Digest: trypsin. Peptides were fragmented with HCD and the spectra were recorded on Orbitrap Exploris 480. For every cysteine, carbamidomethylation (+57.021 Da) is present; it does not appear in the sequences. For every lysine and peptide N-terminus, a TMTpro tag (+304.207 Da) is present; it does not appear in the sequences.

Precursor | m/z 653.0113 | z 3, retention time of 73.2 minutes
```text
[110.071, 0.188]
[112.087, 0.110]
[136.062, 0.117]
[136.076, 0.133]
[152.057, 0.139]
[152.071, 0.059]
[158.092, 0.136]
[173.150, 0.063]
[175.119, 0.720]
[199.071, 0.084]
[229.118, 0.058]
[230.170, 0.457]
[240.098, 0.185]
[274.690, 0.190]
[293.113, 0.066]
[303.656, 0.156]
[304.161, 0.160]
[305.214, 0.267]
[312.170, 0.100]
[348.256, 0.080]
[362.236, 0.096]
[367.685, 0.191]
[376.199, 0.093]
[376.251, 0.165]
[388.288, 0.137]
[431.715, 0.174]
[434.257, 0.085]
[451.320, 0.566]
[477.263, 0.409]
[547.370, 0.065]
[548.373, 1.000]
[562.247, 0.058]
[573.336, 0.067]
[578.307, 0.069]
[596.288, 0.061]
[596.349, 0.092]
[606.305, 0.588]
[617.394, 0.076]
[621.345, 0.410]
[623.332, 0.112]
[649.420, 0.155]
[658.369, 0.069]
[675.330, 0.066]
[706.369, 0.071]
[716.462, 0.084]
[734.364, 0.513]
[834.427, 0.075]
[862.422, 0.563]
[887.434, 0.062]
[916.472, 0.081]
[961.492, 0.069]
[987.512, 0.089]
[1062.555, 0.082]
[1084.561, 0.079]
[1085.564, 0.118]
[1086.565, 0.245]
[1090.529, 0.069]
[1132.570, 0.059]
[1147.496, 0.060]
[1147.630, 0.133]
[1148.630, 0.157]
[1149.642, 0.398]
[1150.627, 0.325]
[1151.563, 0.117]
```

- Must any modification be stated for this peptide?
  Nope.

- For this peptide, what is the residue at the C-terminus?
  K, that is, lysine.

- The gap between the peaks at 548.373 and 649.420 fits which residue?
  Measured gap 101.047 versus residue mass 101.048: a match to threonine (T).

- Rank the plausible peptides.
  1) GDEQQVESMTPK | 0.99

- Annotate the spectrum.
  451.320: y1, 548.373: y2, 274.690: y2++, 649.420: y3, 362.236: b1, 477.263: b2, 606.305: b3, 734.364: b4, 862.422: b5, 961.492: b6, 1090.529: b7, 578.307: a3, 706.369: a4, 834.427: a5, 305.214: whole tag